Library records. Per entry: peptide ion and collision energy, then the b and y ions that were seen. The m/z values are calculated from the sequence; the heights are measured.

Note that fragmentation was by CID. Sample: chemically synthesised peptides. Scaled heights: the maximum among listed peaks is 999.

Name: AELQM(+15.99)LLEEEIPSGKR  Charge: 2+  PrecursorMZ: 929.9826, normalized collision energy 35
447.267 : 19 <y4>
544.320 : 999 <y5>
589.265 : 19 <b5>
657.404 : 250 <y6>
702.349 : 58 <b6>
709.371 : 19 <y12++>
773.401 : 38 <y13++>
786.447 : 173 <y7>
815.433 : 96 <b7>
829.943 : 211 <y14++>
894.464 : 19 <y15++>
915.489 : 250 <y8>
944.476 : 58 <b8>
1044.532 : 307 <y9>
1073.518 : 96 <b9>
1157.616 : 230 <y10>
1202.561 : 192 <b10>
1270.700 : 115 <y11>
1315.645 : 154 <b11>
1417.736 : 58 <y12>

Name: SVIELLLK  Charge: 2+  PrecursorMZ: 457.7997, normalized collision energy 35
147.113 : 10 <y1>
187.108 : 270 <b2>
260.197 : 50 <y2>
300.192 : 40 <b3>
364.749 : 130 <y6++>
373.281 : 20 <y3>
429.234 : 40 <b4>
486.365 : 30 <y4>
542.318 : 10 <b5>
615.408 : 140 <y5>
655.403 : 40 <b6>
728.492 : 999 <y6>
768.487 : 30 <b7>

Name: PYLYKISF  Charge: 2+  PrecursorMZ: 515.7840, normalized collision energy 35
166.086 : 50 <y1>
253.118 : 130 <y2>
261.123 : 509 <b2>
329.184 : 20 <y5++>
366.202 : 20 <y3>
374.207 : 220 <b3>
389.729 : 20 <b6++>
433.245 : 100 <b7++>
467.258 : 10 <y7++>
494.297 : 110 <y4>
537.271 : 50 <b4>
657.361 : 470 <y5>
665.366 : 50 <b5>
770.445 : 999 <y6>
778.450 : 130 <b6>
865.482 : 70 <b7>
933.508 : 180 <y7>

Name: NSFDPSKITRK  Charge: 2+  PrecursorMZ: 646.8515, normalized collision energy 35
202.082 : 50 <b2>
303.214 : 20 <y2>
349.151 : 90 <b3>
388.682 : 20 <b7++>
404.262 : 50 <y3>
415.266 : 290 <y7++>
464.178 : 250 <b4>
472.780 : 50 <y8++>
517.346 : 120 <y4>
546.314 : 170 <y9++>
561.230 : 40 <b5>
573.799 : 300 <b10++>
589.830 : 120 <y10++>
732.473 : 40 <y6>
776.357 : 10 <b7>
829.525 : 999 <y7>
889.441 : 20 <b8>
944.552 : 110 <y8>
1091.621 : 40 <y9>

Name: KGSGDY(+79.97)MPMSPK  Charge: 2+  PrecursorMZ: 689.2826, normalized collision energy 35
244.166 : 480 <y2>
273.156 : 20 <b3>
330.177 : 30 <b4>
331.198 : 869 <y3>
410.141 : 10 <b7++>
445.204 : 280 <b5>
458.667 : 20 <b8++>
462.238 : 30 <y4>
524.698 : 20 <y8++>
553.208 : 30 <y9++>
559.291 : 649 <y5>
567.703 : 30 <b10++>
596.724 : 70 <y10++>
616.230 : 100 <b11++>
625.235 : 70 <y11++>
819.274 : 519 <b7>
916.327 : 60 <b8>
933.361 : 360 <y7>
1047.368 : 999 <b9>
1048.388 : 430 <y8>
1105.409 : 190 <y9>
1134.400 : 599 <b10>
1192.441 : 180 <y10>
1231.452 : 130 <b11>
1249.463 : 460 <y11>

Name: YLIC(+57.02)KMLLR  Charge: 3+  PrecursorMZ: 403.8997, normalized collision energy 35
175.119 : 20 <y1>
266.667 : 10 <y4++>
277.155 : 130 <b2>
288.203 : 40 <y2>
330.715 : 10 <y5++>
410.730 : 90 <y6++>
467.272 : 999 <y7++>
523.814 : 140 <y8++>
532.328 : 30 <y4>
660.423 : 20 <y5>

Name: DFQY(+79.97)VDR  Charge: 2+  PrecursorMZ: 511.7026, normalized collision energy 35
175.119 : 110 <y1>
263.103 : 280 <b2>
290.146 : 150 <y2>
380.655 : 879 <y5++>
389.214 : 260 <y3>
391.161 : 180 <b3>
454.189 : 180 <y6++>
632.244 : 999 <y4>
634.191 : 180 <b4>
733.259 : 100 <b5>
760.303 : 739 <y5>
848.286 : 70 <b6>

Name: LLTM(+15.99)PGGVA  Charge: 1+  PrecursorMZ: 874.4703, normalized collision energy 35
328.223 : 20 <b3>
400.219 : 809 <y5>
475.258 : 120 <b4>
547.254 : 110 <y6>
629.333 : 40 <b6>
648.302 : 180 <y7>
686.354 : 110 <b7>
761.386 : 10 <y8>
785.423 : 999 <b8>

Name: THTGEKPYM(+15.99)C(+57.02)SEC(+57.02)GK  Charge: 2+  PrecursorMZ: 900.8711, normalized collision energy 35
340.162 : 115 <b3>
364.165 : 154 <y3>
526.226 : 269 <b5>
580.240 : 115 <y5>
654.321 : 384 <b6>
731.294 : 77 <y12++>
740.270 : 154 <y6>
781.818 : 653 <y13++>
799.308 : 115 <b13++>
827.818 : 115 <b14++>
850.347 : 115 <y14++>
887.306 : 115 <y7>
914.437 : 77 <b8>
1050.369 : 77 <y8>
1147.422 : 999 <y9>
1221.503 : 38 <b10>
1275.517 : 269 <y10>
1437.577 : 115 <b12>
1461.581 : 154 <y12>
1562.628 : 154 <y13>

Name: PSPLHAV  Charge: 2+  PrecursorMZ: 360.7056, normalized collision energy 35
118.086 : 20 <y1>
185.092 : 410 <b2>
189.123 : 90 <y2>
266.648 : 270 <b5++>
268.663 : 70 <y5++>
302.166 : 500 <b6++>
312.179 : 20 <y6++>
326.182 : 70 <y3>
395.229 : 20 <b4>
439.266 : 20 <y4>
532.288 : 130 <b5>
536.319 : 999 <y5>
603.325 : 20 <b6>
623.351 : 130 <y6>

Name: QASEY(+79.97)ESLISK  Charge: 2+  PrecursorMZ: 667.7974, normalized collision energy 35
234.145 : 120 <y2>
347.229 : 80 <y3>
460.313 : 60 <y4>
524.734 : 50 <y8++>
547.345 : 60 <y5>
568.250 : 200 <y9++>
659.207 : 999 <b5>
676.388 : 60 <y6>
919.417 : 110 <y7>
988.366 : 10 <b8>
1048.460 : 10 <y8>
1101.450 : 20 <b9>
1135.492 : 80 <y9>